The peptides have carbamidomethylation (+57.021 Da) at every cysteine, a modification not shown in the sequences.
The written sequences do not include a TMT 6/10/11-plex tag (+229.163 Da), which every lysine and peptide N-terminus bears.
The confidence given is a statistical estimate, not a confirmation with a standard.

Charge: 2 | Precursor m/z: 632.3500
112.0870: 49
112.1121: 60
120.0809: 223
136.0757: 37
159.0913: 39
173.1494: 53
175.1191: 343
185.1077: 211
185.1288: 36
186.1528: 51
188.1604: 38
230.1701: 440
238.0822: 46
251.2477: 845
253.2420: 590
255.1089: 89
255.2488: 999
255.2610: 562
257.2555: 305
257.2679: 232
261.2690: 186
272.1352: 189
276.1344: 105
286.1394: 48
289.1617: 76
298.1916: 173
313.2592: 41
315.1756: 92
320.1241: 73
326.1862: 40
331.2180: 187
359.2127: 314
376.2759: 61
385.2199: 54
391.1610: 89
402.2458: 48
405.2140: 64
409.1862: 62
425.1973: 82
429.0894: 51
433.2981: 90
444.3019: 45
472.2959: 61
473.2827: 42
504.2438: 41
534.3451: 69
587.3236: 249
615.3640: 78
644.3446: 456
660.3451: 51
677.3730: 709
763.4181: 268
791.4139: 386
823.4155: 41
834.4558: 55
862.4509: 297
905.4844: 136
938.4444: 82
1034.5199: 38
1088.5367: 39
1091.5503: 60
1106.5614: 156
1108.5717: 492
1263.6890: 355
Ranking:
- EIDGFALNR [almost certain, 99%]
Modifications: only the fixed ones
Calculated mass: 1262.6822 Da
Precursor mass error: +2.6 ppm
Share of listed intensity explained: 46%
Bond coverage: 8 of 8
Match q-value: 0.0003
From protein: Crystallin, lambda 1 (A0A3Q2D7C1)
Organism: Cyprinodon variegatus
Matched peaks:
Imm-R-NH3	112.0870
Imm-F	120.0809
y1	175.1191
tag ion	230.1701
y2-NH3	272.1352
int GFA	276.1344
int IDG	286.1394
y2	289.1617
int DGF	320.1241
a1	331.2180
b1	359.2127
y3-NH3	385.2199
int DGFA	391.1610
y3	402.2458
a2	444.3019
b2	472.2959
y4	473.2827
b3	587.3236
b4	644.3446
y6-NH3	660.3451
y6	677.3730
a5	763.4181
b5	791.4139
a6	834.4558
b6	862.4509
y8	905.4844
p	1263.6890

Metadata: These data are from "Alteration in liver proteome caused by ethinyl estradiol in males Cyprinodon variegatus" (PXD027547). Taxon: Cyprinodon variegatus. The proteins underwent trypsin digestion. Instrument for these spectra: LTQ Orbitrap Elite.